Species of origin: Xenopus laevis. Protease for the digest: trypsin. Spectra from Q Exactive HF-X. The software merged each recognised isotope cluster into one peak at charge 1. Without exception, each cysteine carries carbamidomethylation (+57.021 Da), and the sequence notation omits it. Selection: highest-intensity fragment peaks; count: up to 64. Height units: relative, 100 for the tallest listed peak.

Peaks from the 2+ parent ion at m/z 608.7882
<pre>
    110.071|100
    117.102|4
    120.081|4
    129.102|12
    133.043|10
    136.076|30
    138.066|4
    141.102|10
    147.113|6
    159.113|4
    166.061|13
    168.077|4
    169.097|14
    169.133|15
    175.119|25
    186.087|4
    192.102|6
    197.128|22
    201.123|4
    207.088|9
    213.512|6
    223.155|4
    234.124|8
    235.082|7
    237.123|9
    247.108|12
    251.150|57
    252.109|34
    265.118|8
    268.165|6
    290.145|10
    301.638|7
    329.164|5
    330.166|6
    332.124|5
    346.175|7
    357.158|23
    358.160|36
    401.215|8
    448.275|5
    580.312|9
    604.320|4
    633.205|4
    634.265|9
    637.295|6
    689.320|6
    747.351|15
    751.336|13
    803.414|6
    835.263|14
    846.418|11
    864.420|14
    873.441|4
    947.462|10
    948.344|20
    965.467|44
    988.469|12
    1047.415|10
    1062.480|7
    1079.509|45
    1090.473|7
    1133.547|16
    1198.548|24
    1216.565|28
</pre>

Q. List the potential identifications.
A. HNTLNAFEDR (confidence 0.99)

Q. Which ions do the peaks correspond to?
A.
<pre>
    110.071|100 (H immonium)
    117.102|4 (?)
    120.081|4 (F immonium)
    129.102|12 (?)
    133.043|10 (?)
    136.076|30 (?)
    138.066|4 (?)
    141.102|10 (?)
    147.113|6 (?)
    159.113|4 (?)
    166.061|13 (?)
    168.077|4 (?)
    169.097|14 (?)
    169.133|15 (?)
    175.119|25 (y1)
    186.087|4 (?)
    192.102|6 (?)
    197.128|22 (?)
    201.123|4 (?)
    207.088|9 (?)
    213.512|6 (?)
    223.155|4 (?)
    234.124|8 (?)
    235.082|7 (b2-NH3)
    237.123|9 (?)
    247.108|12 (?)
    251.150|57 (?)
    252.109|34 (b2)
    265.118|8 (?)
    268.165|6 (?)
    290.145|10 (y2)
    301.638|7 (?)
    329.164|5 (?)
    330.166|6 (?)
    332.124|5 (?)
    346.175|7 (?)
    357.158|23 (?)
    358.160|36 (?)
    401.215|8 (?)
    448.275|5 (?)
    580.312|9 (?)
    604.320|4 (?)
    633.205|4 (?)
    634.265|9 (?)
    637.295|6 (y5)
    689.320|6 (?)
    747.351|15 (?)
    751.336|13 (y6)
    803.414|6 (?)
    835.263|14 (?)
    846.418|11 (?)
    864.420|14 (y7)
    873.441|4 (?)
    947.462|10 (y8-H2O)
    948.344|20 (?)
    965.467|44 (y8)
    988.469|12 (?)
    1047.415|10 (?)
    1062.480|7 (y9-NH3)
    1079.509|45 (y9)
    1090.473|7 (?)
    1133.547|16 (?)
    1198.548|24 (?)
    1216.565|28 (precursor)
</pre>

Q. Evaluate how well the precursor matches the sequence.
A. Error -1.2 ppm vs. calculated m/z 608.7889.

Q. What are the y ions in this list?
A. y1, y2, y5, y6, y7, y8 and y9.

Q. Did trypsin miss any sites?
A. None were missed.